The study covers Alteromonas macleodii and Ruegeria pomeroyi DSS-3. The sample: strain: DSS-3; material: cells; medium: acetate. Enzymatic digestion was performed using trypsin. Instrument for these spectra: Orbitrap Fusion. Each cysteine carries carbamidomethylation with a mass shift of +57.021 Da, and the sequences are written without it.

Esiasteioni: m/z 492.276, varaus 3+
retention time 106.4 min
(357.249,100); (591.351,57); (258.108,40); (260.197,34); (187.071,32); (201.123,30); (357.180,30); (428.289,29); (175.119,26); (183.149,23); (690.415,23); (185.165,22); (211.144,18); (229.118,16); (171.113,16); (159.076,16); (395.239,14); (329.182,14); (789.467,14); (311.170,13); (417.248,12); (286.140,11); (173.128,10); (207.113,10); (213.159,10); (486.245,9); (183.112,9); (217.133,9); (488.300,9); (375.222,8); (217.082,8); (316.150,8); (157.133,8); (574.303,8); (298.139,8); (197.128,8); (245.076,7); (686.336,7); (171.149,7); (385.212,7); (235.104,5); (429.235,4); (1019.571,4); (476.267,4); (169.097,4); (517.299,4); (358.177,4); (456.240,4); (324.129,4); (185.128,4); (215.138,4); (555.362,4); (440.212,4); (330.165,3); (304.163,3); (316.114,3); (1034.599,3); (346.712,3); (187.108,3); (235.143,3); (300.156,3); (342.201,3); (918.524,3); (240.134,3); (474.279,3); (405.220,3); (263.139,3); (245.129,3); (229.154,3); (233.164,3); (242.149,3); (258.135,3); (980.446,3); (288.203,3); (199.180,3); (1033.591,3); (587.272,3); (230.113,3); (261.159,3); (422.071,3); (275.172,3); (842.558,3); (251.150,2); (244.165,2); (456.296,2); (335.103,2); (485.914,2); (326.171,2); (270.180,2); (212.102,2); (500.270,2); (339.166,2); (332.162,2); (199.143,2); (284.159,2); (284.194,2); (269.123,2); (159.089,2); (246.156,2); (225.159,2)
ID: ADAVVTDLVYAPLK
Estimated confidence: near certain, 99%
Could also be: none found
Modifications: none
Molecular formula: C68H111N15O21
Share of listed intensity explained: 67%
Protein: Shikimate dehydrogenase (NADP(+)) (aroE, Q5LLN1)
Position in protein: 215-228
Order taken from the database: A1-D2, D7-L8, L13-K14
Interpreted peaks: 159.08 [a2]; 169.10 [internal AP]; 171.11 [internal AV]; 171.15 [internal VV-CO]; 173.13 [internal VT-CO]; 183.11 [internal VT-H2O]; 183.15 [internal PL-CO]; 185.17 [internal LV-CO]; 187.07 [b2]; 199.14 [internal VV]; 201.12 [internal VT]; 211.14 [internal PL]; 213.16 [internal LV]; 217.08 [internal TD]; 229.12 [internal DL]; 230.11 [a3]; 235.14 [internal VY-CO]; 258.11 [b3]; 260.20 [y2]; 263.14 [internal VY]; 270.18 [internal AVV]; 286.14 [internal DAV]; 298.14 [internal VTD-H2O]; 316.15 [internal VTD]; 329.18 [a4]; 330.17 [internal TDL]; 332.16 [internal YAP]; 339.17 [b4-H2O]; 357.18 [b4]; 357.25 [y3]; 428.29 [y4]; 429.24 [internal VTDL]; 456.24 [b5]; 591.35 [y5]; 690.42 [y6]; 918.52 [y8]; 1019.57 [y9]